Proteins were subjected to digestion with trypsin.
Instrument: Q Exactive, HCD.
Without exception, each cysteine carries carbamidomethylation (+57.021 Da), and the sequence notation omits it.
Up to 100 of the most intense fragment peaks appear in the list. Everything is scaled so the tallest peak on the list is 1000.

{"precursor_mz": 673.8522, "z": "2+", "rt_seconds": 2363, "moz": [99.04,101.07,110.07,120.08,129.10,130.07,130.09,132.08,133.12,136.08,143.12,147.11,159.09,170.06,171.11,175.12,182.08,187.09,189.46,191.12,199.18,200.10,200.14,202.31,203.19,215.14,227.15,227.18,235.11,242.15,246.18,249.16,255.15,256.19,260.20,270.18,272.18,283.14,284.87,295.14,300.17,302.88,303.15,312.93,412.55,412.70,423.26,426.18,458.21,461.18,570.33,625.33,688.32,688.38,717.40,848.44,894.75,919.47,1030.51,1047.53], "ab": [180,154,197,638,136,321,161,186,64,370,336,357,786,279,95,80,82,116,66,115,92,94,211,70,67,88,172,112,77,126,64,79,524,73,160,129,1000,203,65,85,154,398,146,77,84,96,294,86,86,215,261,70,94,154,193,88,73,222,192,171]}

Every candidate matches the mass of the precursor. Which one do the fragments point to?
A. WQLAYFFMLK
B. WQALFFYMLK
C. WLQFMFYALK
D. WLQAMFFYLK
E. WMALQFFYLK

Select D (WLQAMFFYLK). b and y ions matched: 4 for A, 3 for B, 5 for C, 9 for D and 5 for E.

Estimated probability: 99%
Matched peaks: 101.07 -> imm(Q) | 120.08 -> imm(F) | 129.10 -> y1-H2O+ | 130.09 -> y1-NH3+ | 136.08 -> imm(Y) | 147.11 -> y1+ | 159.09 -> imm(W) | 200.10 -> int. QA | 242.15 -> int. LQ | 260.20 -> y2+ | 272.18 -> a2+ | 295.14 -> int. FF | 300.17 -> b2+ | 423.26 -> y3+ | 426.18 -> int. MFF | 458.21 -> int. FFY | 570.33 -> y4+ | 717.40 -> y5+ | 848.44 -> y6+ | 919.47 -> y7+ | 1030.51 -> y8-NH3+ | 1047.53 -> y8+